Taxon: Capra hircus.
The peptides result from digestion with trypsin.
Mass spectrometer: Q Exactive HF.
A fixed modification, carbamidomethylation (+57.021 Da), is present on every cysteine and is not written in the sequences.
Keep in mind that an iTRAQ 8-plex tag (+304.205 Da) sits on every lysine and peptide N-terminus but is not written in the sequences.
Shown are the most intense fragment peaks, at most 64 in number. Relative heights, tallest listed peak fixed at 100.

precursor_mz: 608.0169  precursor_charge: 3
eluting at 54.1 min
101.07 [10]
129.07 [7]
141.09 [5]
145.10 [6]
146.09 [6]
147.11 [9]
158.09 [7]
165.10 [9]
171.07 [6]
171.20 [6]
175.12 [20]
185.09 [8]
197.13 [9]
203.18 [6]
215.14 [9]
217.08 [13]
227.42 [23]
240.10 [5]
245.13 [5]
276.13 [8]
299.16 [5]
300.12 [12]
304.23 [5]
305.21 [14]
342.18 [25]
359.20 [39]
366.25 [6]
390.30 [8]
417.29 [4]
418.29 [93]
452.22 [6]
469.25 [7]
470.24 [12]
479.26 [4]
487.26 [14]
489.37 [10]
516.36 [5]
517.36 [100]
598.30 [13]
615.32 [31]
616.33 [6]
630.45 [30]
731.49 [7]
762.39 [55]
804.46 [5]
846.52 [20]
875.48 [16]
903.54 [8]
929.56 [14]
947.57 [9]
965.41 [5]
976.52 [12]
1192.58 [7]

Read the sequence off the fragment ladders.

Neutral mass 1821.029 Da (precursor m/z 608.0169, 3+).

For the y series, read from the C-terminus and start from water plus a proton (19.018):
y1 175.12: +156.10 = R
y3 359.20: +184.08 = maybe P + S; order not shown
y4 487.26: +128.06 = Q
y5 615.32: +128.06 = Q
y6 762.39: +147.07 = F
y7 875.48: +113.09 = L/I
y8 976.52: +101.04 = T
y10 1192.58: +216.06 = maybe D + T, or E + S; order not shown
Delta mass, final y ion to intact peptide (MH+): 629.46 = residues left unassigned

b ladder, starting at 1.007 for a proton, read from the N-terminus:
b1 418.29: +417.28 = L/I with the terminal +304.21
b2 517.36: +99.07 = V
b3 630.45: +113.09 = L/I
b4 731.49: +101.04 = T
b5 846.52: +115.03 = perhaps D
b6 947.57: +101.05 = T

So far the sequence reads LVLT<gap 115.03>TLFQQ<gap 184.08>R, with masses in place of the unread parts. L is written for L/I.

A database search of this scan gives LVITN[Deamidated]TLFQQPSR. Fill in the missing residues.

115.03 Da is N[Deamidated], whose residues add up to 115.027.
184.08 Da is PS, whose residues add up to 184.085.
The peptide's calculated mass is 1821.030 Da.

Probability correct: 99%
Peaks accounted for: 101.07 -> immonium Q, 158.09 -> y1-NH3+, 175.12 -> y1+, 185.09 -> PS internal, 197.13 -> IT-H2O internal, 215.14 -> IT internal, 217.08 -> TN[Deamidated] internal, 245.13 -> y2-NH3+, 276.13 -> FQ internal, 299.16 -> y5-H2O++, 305.21 -> whole tag, 342.18 -> y3-NH3+, 359.20 -> y3+, 390.30 -> a1+, 418.29 -> b1+, 469.25 -> y4-H2O+, 470.24 -> y4-NH3+, 487.26 -> y4+, 489.37 -> a2+, 517.36 -> b2+, 598.30 -> y5-NH3+, 615.32 -> y5+, 630.45 -> b3+, 731.49 -> b4+, 762.39 -> y6+, 846.52 -> b5+, 875.48 -> y7+, 929.56 -> b6-H2O+, 947.57 -> b6+, 976.52 -> y8+, 1192.58 -> y10+